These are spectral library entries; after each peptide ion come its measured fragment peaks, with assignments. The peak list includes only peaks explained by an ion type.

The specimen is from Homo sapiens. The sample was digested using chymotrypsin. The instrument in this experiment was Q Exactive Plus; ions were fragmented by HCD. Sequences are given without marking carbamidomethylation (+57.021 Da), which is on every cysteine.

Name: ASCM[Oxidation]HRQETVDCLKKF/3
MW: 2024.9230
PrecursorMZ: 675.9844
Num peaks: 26
110.0715 198 imm(H)
120.0810 203 imm(F)
131.0814 193 a(2)
133.0432 195 imm(C(cam))
159.0765 152 b(2)
166.0863 127 y(1)
277.1549 125 y(2)-NH3
294.1810 999 y(2)
301.0966 162 b(3)-H2O
375.1315 104 int(VDC)
422.2763 150 y(3)
508.7043 204 b(8)++
530.3069 107 int(CLKK)
559.2289 126 b(9)++
608.7617 144 b(10)++
623.2893 117 y(14)+++
652.2974 250 y(15)+++
666.2747 575 b(11)++
669.9794 493 precursor-H2O+++
695.3843 164 y(5)
712.3688 174 y(11)++
746.2910 471 b(12)++
780.8929 128 y(12)++
802.8347 242 b(13)++
810.4122 116 y(6)
866.8783 220 b(14)++
Posterior probability: 0.98

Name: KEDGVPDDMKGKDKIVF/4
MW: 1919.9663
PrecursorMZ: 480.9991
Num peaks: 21
102.0554 131 imm(E)
104.0531 107 imm(M)
120.0808 999 imm(F)
166.0861 942 y(1)
240.1344 149 b(2)-H2O
258.1439 191 b(2)
265.1542 282 y(2)
328.1129 510 int(PDD)
355.1599 144 b(3)-H2O
373.1701 148 b(3)
412.1820 171 b(4)-H2O
430.1924 928 b(4)
464.9107 707 y(12)+++
501.2647 315 a(5)
511.2506 106 b(5)-H2O
529.2601 524 b(5)
533.3106 133 y(9)++
590.8224 127 y(10)++
591.3248 128 y(10)++ M+1
648.3375 228 y(11)++
696.8617 446 y(12)++
Posterior probability: 0.99

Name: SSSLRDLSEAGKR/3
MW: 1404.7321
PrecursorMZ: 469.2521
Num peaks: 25
101.0714 74 int(AG-CO)
102.0552 251 imm(E)
129.0659 163 int(AG)
147.0762 397 a(2)
175.0710 180 b(2)
175.1187 176 y(1)
216.1390 111 y(4)++
271.6560 99 y(5)-H2O++
324.1750 58 y(6)++
360.2350 186 y(3)
431.2711 293 y(4)
440.2405 86 y(12)+++
463.2492 88 precursor-H2O+++
516.2841 107 y(9)++
560.3133 167 y(5)
572.8273 126 y(10)++
607.3391 99 y(11)-H2O++
607.8317 75 y(11)-NH3++
616.3409 999 y(11)++
646.3157 121 b(6)
650.8508 66 y(12)-H2O++
659.8566 373 y(12)++
759.3975 78 b(7)
828.4125 59 b(8)-H2O
975.4741 78 b(9)
Posterior probability: 0.99